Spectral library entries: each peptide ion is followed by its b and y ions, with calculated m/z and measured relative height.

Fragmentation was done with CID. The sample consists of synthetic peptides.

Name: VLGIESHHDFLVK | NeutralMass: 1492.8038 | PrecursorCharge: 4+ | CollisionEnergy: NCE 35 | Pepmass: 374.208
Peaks
[213.1598, 7.00] b2
[328.1750, 5.00] y8 3+
[359.2653, 1.00] y3
[408.8839, 1.00] y10 3+
[427.8911, 100.00] y11 3+
[448.2429, 1.00] y7 2+
[465.5858, 42.99] y12 3+
[491.7589, 4.00] y8 2+
[556.2802, 16.00] y9 2+
[568.2802, 2.00] b10 2+
[612.8222, 2.00] y10 2+
[641.3329, 4.00] y11 2+
END

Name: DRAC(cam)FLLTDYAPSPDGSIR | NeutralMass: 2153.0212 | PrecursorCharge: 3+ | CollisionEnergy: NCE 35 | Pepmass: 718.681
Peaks
[322.6718, 2.00] y6 2+
[414.7141, 29.00] y8 2+
[432.2565, 2.00] y4
[438.7234, 1.00] b7 2+
[450.2327, 5.00] y9 2+
[489.2473, 1.00] b8 2+
[546.7607, 3.00] b9 2+
[547.2834, 2.00] y5
[628.2924, 17.00] b10 2+
[639.8017, 2.00] y12 2+
[644.3362, 9.00] y6
[650.2715, 11.00] b5
[663.8110, 100.00] b11 2+
[696.3437, 3.00] y13 2+
[731.3682, 3.00] y7
[755.8534, 5.00] b13 2+
[763.3556, 2.00] b6
[828.4210, 74.02] y8
[876.4396, 3.00] b7
[890.4040, 1.00] b16 2+
[899.4581, 7.00] y9
[933.9200, 1.00] b17 2+
[977.4873, 1.00] b8
[990.4620, 2.00] b18 2+
[1062.5215, 2.00] y10
[1092.5143, 3.00] b9
[1255.5776, 2.00] b10
[1326.6147, 10.00] b11
END

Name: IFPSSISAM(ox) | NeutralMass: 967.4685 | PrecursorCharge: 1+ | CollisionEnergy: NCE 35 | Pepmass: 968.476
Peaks
[324.1224, 2.00] y3
[437.2065, 3.00] y4
[524.2385, 4.00] y5
[532.2766, 3.00] b5
[645.3607, 21.00] b6
[708.3232, 100.00] y7
[732.3926, 5.00] b7
[803.4298, 29.00] b8
[855.3917, 3.00] y8
END

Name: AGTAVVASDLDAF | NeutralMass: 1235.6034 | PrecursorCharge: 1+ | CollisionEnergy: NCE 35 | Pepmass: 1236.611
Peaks
[400.2191, 1.06] b5
[499.2875, 6.38] b6
[570.3246, 10.64] b7
[657.3566, 5.32] b8
[667.2933, 2.13] y6
[738.3304, 11.70] y7
[772.3835, 18.09] b9
[837.3989, 14.89] y8
[885.4677, 25.54] b10
[936.4673, 6.38] y9
[1000.4946, 58.50] b11
[1007.5044, 1.06] y10
[1071.5317, 100.00] b12
END

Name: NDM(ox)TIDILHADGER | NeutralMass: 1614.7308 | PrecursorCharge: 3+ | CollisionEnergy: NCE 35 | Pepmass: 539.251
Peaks
[175.1190, 3.00] y1
[230.0771, 13.00] b2
[342.6566, 18.99] y6 2+
[361.1830, 7.00] y3
[377.1125, 11.00] b3
[399.1987, 20.00] y7 2+
[455.7407, 32.01] y8 2+
[476.2100, 5.00] y4
[478.1602, 9.00] b4
[513.2542, 99.02] y9 2+
[547.2471, 9.00] y5
[569.7962, 56.01] y10 2+
[591.2443, 12.00] b5
[620.3200, 58.01] y11 2+
[628.2848, 3.00] b11 2+
[684.3060, 13.00] y6
[693.8377, 100.00] y12 2+
[706.2712, 6.00] b6
[721.3168, 6.00] b13 2+
[751.3512, 10.00] y13 2+
[797.3900, 16.00] y7
[819.3553, 2.00] b7
[932.4393, 2.00] b8
END

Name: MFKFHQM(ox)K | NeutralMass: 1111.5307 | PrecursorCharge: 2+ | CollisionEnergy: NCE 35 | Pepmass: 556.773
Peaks
[277.6434, 2.00] b4 2+
[279.1162, 13.00] b2
[280.1365, 3.00] y4 2+
[294.1482, 15.00] y2
[346.1729, 2.00] b5 2+
[353.6707, 3.00] y5 2+
[407.2112, 17.00] b3
[410.2021, 7.00] b6 2+
[417.7182, 85.99] y6 2+
[422.2068, 15.00] y3
[483.7198, 18.01] b7 2+
[491.2524, 52.98] y7 2+
[559.2657, 1.00] y4
[691.3384, 43.99] b5
[706.3341, 100.00] y5
[819.3970, 20.00] b6
[834.4291, 50.98] y6
[966.4324, 18.99] b7
[981.4975, 11.00] y7
END

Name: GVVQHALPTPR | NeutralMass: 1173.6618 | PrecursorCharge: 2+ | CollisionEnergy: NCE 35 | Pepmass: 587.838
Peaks
[175.1190, 2.00] y1
[256.1656, 6.00] b3
[272.1717, 9.00] y2
[373.2194, 4.00] y3
[384.2242, 3.00] b4
[396.2298, 30.00] y7 2+
[452.2560, 14.00] b9 2+
[460.2591, 9.00] y8 2+
[470.2722, 100.00] y4
[500.7823, 2.00] b10 2+
[509.7932, 41.99] y9 2+
[521.2831, 34.01] b5
[559.3275, 5.00] y10 2+
[583.3562, 27.00] y5
[592.3202, 5.00] b6
[654.3933, 64.01] y6
[705.4042, 66.02] b7
[791.4523, 54.98] y7
[802.4570, 3.00] b8
[903.5047, 6.00] b9
[919.5108, 16.00] y8
[1000.5574, 1.00] b10
[1018.5792, 3.00] y9
END

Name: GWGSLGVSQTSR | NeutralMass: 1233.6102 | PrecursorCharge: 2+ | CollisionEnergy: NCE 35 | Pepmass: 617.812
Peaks
[175.1190, 2.00] y1
[244.1080, 15.00] b2
[262.1510, 7.00] y2
[301.1295, 3.00] b3
[363.1987, 13.00] y3
[367.6932, 1.00] y7 2+
[388.1616, 10.00] b4
[424.2352, 3.00] y8 2+
[467.7513, 3.00] y9 2+
[491.2572, 14.00] y4
[496.2620, 15.00] y10 2+
[501.2456, 24.00] b5
[558.2671, 8.00] b6
[578.2892, 70.02] y5
[589.3016, 39.99] y11 2+
[657.3355, 18.01] b7
[677.3577, 18.01] y6
[734.3792, 100.00] y7
[744.3675, 6.00] b8
[847.4632, 25.00] y8
[872.4261, 11.00] b9
[934.4952, 12.00] y9
[973.4738, 10.00] b10
[991.5167, 31.01] y10
[1060.5059, 8.00] b11
END

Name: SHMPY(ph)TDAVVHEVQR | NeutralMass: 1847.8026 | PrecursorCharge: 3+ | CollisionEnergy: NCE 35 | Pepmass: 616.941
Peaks
[225.0982, 16.00] b2
[334.6774, 8.00] y5 2+
[356.1387, 23.00] b3
[384.2116, 6.00] y6 2+
[402.2459, 4.00] y3
[433.7458, 2.00] y7 2+
[453.1915, 1.00] b4
[469.2643, 14.00] y8 2+
[492.1701, 2.00] b8 2+
[526.7778, 2.00] y9 2+
[531.2885, 10.00] y4
[541.7043, 4.00] b9 2+
[577.3016, 1.00] y10 2+
[591.2385, 3.00] b10 2+
[659.7679, 3.00] b11 2+
[668.3475, 14.00] y5
[698.8165, 13.00] y11 2+
[724.2892, 3.00] b12 2+
[747.3428, 100.00] y12 2+
[767.4158, 9.00] y6
[773.8234, 3.00] b13 2+
[812.8631, 75.00] y13 2+
[837.8527, 2.00] b14 2+
[866.4843, 2.00] y7
[912.2958, 5.00] b7
[937.5214, 2.00] y8
[983.3329, 5.00] b8
[1082.4012, 5.00] b9
[1181.4697, 3.00] b10
END